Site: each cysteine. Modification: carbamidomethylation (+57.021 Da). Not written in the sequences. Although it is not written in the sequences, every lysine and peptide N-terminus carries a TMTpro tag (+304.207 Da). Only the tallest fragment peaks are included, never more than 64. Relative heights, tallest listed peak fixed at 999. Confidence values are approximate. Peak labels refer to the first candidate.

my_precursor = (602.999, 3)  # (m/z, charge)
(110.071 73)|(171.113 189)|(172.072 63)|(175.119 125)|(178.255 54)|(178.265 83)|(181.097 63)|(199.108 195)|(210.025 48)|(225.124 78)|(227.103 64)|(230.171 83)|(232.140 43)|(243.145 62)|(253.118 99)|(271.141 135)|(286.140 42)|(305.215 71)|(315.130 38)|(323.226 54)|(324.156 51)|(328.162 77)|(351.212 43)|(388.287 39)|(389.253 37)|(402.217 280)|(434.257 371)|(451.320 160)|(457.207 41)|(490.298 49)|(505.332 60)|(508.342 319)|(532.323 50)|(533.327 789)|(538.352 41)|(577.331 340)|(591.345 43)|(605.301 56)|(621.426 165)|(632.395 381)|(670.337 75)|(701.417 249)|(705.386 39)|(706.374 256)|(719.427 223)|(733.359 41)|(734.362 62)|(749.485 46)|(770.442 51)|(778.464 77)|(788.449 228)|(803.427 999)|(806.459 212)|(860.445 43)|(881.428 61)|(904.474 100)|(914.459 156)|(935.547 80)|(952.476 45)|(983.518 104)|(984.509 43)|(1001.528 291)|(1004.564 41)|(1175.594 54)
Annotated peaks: 803.427 y7, 533.327 b2, 632.395 b3, 434.257 b1, 577.331 y5, 1001.528 y9, 402.217 y7++, 706.374 y6, 701.417 b4-H2O, 788.449 b5-H2O, 719.427 b4, 806.459 b5, 199.108 internal-PT, 171.113 internal-PT-CO, 175.119 y1, 983.518 y9-H2O, 904.474 y8, 778.464 a5, 305.215 cleaved tag, 227.103 internal-PE, 181.097 internal-PT-H2O, 505.332 a2, 1175.594 y11, 490.298 y4, 984.509 y9-NH3, 286.140 internal-SPT, 1004.564 b7, 389.253 y3
Sequence: EVVSSPTPESTTLR (0.99)
Modified residues: only the fixed ones; Elemental formula: C71[13C]7H132N18[15N]2O28; Monoisotopic mass: 1805.9695 Da; Organism: Mus musculus; Neutral mass: 1805.975 Da

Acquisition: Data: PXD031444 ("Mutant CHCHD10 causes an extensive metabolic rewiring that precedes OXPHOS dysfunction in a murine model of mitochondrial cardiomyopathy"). The biological material was derived from Mus musculus. Conditions of this sample: material: heart. Proteolytic enzyme: trypsin. These are HCD spectra acquired on Orbitrap Fusion Lumos.